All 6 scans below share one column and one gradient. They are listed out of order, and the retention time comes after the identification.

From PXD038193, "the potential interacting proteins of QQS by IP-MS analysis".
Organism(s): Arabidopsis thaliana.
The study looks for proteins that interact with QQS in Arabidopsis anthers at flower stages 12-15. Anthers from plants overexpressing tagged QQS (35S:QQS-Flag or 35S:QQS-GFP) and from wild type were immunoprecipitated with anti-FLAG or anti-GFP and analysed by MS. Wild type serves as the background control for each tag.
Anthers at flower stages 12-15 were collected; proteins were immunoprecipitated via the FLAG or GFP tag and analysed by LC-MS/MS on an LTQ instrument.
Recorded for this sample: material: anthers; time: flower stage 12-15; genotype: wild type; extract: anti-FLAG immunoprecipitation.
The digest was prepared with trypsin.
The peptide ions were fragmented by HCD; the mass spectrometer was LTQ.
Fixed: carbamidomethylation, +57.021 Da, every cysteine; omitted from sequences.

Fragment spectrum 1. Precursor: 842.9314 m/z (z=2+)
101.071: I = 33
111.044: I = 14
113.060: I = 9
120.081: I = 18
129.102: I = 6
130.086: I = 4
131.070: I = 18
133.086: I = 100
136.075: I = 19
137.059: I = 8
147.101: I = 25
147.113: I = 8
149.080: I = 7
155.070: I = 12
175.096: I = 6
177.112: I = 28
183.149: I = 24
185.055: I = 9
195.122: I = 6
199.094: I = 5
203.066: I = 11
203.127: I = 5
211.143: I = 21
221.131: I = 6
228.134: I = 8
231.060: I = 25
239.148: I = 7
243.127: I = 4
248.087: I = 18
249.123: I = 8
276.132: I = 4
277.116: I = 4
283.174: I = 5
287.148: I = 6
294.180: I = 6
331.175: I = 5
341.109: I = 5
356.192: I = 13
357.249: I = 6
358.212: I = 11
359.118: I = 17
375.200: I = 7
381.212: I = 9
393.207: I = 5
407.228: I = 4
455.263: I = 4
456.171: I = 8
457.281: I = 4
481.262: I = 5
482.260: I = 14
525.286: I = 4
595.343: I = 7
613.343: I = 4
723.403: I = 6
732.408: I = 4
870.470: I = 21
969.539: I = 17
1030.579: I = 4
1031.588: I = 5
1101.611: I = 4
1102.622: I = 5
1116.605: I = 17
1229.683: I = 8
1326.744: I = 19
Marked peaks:
y1 +K: 147.113
y2 +F: 294.180
y3 +S: 381.212
y4 +T: 482.260
y5 +I: 595.343
y6 +Q: 723.403
y7 +F: 870.470
y8 +V: 969.539
y9 +F: 1116.605
y10 +L: 1229.683
y11 +P: 1326.744
b2 +DD: 231.060
b3 +Q: 359.118
b4 +P: 456.171
y1-H2O: 129.102
y1-NH3: 130.086
b3-H2O: 341.109
a2: 203.066
internal PLF: 358.212
internal VFQ: 375.200
internal PLFV: 457.281
internal PLFVFQ: 732.408
imm Q: 101.071
imm F: 120.081
Suggested sequence: DDQPLFVFQITSFK
Confidence: high
RT: 54.2 min

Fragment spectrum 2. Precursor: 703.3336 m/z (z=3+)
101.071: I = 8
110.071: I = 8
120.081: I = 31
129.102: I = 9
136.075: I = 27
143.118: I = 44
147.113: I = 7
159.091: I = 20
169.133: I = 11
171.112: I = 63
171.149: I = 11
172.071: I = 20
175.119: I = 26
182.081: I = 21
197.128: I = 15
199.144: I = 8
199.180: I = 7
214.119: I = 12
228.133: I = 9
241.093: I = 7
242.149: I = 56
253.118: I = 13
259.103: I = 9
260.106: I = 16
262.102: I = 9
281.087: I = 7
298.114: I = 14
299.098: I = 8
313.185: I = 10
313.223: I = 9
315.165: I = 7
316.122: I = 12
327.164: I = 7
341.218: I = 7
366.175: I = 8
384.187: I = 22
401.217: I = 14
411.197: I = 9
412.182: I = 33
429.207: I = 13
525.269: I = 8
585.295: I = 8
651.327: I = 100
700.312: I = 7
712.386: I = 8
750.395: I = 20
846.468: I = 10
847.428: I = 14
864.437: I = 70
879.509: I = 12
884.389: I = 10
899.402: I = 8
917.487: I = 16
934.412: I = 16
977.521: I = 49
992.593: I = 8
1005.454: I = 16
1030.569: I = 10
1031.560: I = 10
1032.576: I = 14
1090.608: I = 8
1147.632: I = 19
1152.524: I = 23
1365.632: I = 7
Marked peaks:
y1 +R: 175.119
y4 +CLH: 585.295
y5 +D: 700.312
y7 +SF: 934.412
y8 +A: 1005.454
y9 +F: 1152.524
y12 +GGV: 1365.632
y16++: 884.389
b2 +VA: 171.112
b3 +A: 242.149
b4 +V: 341.218
a2: 143.118
a4: 313.223
internal GGV: 214.119
internal AAVA: 313.185
imm H: 110.071
imm F: 120.081
Suggested sequence: VAAVADSEGGVFASFDCLHR
Confidence: high
RT: 46.8 min

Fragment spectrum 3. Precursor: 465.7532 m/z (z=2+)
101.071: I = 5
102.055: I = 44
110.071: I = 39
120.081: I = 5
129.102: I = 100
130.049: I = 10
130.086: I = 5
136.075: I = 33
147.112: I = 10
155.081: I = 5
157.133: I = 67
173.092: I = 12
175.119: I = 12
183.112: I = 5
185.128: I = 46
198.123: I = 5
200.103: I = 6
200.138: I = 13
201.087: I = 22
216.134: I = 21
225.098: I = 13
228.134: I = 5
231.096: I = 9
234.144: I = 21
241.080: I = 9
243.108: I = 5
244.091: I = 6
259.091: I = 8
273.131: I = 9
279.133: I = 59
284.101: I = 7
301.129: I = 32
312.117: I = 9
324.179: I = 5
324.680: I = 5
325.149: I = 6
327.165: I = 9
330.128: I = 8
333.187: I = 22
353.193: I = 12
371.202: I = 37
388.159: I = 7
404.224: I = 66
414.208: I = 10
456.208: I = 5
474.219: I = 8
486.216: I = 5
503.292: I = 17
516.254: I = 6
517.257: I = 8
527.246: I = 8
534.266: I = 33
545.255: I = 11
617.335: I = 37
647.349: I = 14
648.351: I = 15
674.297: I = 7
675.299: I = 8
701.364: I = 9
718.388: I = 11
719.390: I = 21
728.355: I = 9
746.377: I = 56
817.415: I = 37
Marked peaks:
y1 +R: 175.119
y3 +GT: 333.187
y4 +A: 404.224
y5 +V: 503.292
y6 +N: 617.335
y7 +E: 746.377
y8 +A: 817.415
b2 +LA: 185.128
a2: 157.133
internal VAG: 228.134
imm E: 102.055
Suggested sequence: LAENVAGTR
Confidence: high
RT: 9.3 min

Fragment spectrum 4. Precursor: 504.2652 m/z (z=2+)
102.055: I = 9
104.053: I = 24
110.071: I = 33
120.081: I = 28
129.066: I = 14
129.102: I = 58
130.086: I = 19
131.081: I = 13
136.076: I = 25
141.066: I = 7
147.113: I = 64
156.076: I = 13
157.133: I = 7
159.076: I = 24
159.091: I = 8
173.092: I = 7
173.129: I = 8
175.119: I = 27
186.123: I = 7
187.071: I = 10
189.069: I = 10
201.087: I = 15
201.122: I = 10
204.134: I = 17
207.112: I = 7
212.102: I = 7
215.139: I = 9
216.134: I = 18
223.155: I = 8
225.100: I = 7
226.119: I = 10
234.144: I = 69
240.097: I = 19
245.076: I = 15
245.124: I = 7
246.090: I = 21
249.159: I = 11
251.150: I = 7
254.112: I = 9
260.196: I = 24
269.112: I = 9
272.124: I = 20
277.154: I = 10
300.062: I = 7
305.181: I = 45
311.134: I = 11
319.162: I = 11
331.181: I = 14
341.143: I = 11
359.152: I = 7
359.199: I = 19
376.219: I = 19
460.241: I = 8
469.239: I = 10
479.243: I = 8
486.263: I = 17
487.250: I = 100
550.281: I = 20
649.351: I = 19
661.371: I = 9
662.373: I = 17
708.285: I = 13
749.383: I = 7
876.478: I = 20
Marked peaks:
y1 +K: 147.113
y3 +GT: 305.181
y5 +SS: 479.243
y6 +A: 550.281
y7 +V: 649.351
y10 +GGL: 876.478
b2 +MG: 189.069
b3 +G: 246.090
y1-H2O: 129.102
y1-NH3: 130.086
imm M: 104.053
Suggested sequence: MGGLVASSGTK
Confidence: high
RT: 11.7 min

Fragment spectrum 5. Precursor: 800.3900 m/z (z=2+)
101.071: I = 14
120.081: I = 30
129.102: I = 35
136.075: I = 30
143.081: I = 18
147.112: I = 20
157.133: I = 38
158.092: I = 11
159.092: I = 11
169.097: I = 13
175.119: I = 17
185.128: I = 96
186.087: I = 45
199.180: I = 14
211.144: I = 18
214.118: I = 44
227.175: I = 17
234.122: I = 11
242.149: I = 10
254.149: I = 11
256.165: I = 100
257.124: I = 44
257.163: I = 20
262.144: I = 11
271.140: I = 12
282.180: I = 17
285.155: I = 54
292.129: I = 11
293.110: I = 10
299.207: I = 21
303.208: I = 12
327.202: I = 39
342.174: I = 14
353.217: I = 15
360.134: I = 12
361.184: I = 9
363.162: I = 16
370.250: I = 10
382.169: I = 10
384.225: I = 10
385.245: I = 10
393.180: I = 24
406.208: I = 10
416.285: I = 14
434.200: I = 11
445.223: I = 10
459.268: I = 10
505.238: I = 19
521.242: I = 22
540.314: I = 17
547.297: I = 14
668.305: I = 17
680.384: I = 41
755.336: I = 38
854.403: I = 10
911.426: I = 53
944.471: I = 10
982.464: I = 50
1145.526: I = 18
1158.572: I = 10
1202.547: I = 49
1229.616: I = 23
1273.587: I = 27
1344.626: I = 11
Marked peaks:
y1 +K: 147.112
y3 +MD: 393.180
y4 +Q: 521.242
y5 +F: 668.305
y6 +S: 755.336
y7 +V: 854.403
y8 +G: 911.426
y9 +A: 982.464
y10 +Y: 1145.526
y11 +G: 1202.547
y12 +A: 1273.587
y13 +A: 1344.626
b2 +IA: 185.128
b3 +A: 256.165
b4 +A: 327.202
y1-H2O: 129.102
a2: 157.133
a4: 299.207
internal AA: 143.081
internal AAA: 214.118
internal AAAG: 271.140
internal AAAA: 285.155
internal AGY: 292.129
imm Q: 101.071
imm F: 120.081
imm Y: 136.075
Suggested sequence: IAAAAGYAGVSFQMDK
Confidence: fairly high
RT: 37.3 min

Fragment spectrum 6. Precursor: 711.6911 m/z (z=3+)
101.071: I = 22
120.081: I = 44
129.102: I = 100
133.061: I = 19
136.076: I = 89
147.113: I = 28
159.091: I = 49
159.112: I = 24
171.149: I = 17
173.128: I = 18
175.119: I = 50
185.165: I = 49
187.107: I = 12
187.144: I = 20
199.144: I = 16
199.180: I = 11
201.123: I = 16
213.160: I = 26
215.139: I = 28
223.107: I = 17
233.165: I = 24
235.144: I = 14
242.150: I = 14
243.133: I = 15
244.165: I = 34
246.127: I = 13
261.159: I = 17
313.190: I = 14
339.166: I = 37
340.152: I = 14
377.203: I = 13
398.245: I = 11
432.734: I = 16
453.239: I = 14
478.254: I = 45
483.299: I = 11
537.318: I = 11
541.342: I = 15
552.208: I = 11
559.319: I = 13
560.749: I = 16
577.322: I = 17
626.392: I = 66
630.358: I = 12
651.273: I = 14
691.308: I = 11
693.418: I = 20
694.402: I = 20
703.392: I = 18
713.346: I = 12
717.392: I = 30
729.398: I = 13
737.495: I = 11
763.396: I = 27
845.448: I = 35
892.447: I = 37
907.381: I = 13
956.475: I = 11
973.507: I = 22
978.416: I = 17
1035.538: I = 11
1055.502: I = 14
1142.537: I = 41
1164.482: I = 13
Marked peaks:
y1 +K: 147.113
y3 +TE: 377.203
y4 +T: 478.254
y5 +V: 577.322
y6 +W: 763.396
y8 +YE: 1055.502
y9 +S: 1142.537
b2 +VL: 213.160
b7: 729.398
b8 +Y: 892.447
y1-H2O: 129.102
b9-H2O: 973.507
a2: 185.165
internal PGSM(ox)Y: 552.208
imm Y: 136.076
imm W: 159.091
Suggested sequence: VLKPGSM(ox)YVSYEWVTTEK
Confidence: high
RT: 39.1 min